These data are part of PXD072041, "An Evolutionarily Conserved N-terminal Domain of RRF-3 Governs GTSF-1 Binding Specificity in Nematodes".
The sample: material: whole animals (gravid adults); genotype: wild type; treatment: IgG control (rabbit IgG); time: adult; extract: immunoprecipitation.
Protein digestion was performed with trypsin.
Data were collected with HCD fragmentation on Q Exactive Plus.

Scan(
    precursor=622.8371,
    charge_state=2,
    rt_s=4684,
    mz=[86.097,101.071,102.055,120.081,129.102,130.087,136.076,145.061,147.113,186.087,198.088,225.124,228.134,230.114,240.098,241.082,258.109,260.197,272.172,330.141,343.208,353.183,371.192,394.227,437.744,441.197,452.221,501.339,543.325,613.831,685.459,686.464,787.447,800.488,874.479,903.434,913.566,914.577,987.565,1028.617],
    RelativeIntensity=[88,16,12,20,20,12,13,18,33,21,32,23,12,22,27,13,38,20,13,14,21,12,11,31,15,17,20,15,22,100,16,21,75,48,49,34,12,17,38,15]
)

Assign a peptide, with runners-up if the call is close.
QEISPFSIAPR (99%)

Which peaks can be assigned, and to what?
86.097 = imm(L/I), 101.071 = a1, 102.055 = imm(E), 120.081 = imm(F), 230.114 = a2, 240.098 = b2-H2O, 241.082 = b2-NH3, 258.109 = b2, 272.172 = y2, 343.208 = y3, 353.183 = b3-H2O, 371.192 = b3, 394.227 = y7++, 437.744 = y8++, 441.197 = b4-NH3, 543.325 = y5, 613.831 = prec-H2O++, 787.447 = y7, 874.479 = y8, 987.565 = y9
Probable co-eluting peptide: GSANLDAIQIIK (2+), giving 145.061 = b2, 147.113 = y1, 260.197 = y2, 330.141 = b4, 501.339 = y4, 685.459 = y6, 800.488 = y7, 913.566 = y8